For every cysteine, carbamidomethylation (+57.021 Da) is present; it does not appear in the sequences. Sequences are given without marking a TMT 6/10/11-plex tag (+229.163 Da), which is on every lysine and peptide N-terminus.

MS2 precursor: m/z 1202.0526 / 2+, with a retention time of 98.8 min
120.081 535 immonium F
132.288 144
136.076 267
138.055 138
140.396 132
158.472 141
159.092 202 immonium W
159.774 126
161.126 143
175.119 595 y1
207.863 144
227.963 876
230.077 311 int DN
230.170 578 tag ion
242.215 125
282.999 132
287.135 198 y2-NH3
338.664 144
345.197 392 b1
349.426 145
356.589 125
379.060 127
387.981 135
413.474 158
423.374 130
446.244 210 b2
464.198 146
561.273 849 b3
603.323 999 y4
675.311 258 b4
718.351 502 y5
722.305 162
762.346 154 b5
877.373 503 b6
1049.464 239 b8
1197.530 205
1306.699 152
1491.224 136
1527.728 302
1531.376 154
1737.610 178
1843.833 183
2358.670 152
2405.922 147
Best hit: DTDNSDTAFFNLDDWLER (prob. 0.99)
PTMs: only the fixed ones
Theoretical neutral mass: 2402.0865 Da
Mass error: +1.7 ppm
Explained intensity: 55%
Cleavages seen: 10 of 17
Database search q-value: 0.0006
Protein match: Calpain-B (CalpB, Q9VT65)
Position in protein: 904-921
Precursor neutral mass: 2402.091 Da
Order taken from the database: T7-A8, F9-D13, W15-E17

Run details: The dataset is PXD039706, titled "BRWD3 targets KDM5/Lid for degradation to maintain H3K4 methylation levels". The sample comes from Drosophila melanogaster. Experimental condition: material: embryos; time: 18-24 h after egg laying; extract: anti-HA immunoprecipitation; mixed conditions: BRWD3-HA IP and Oregon-R control IP, 3 replicates each. Digestion was done with trypsin. Setup: Orbitrap Fusion, HCD.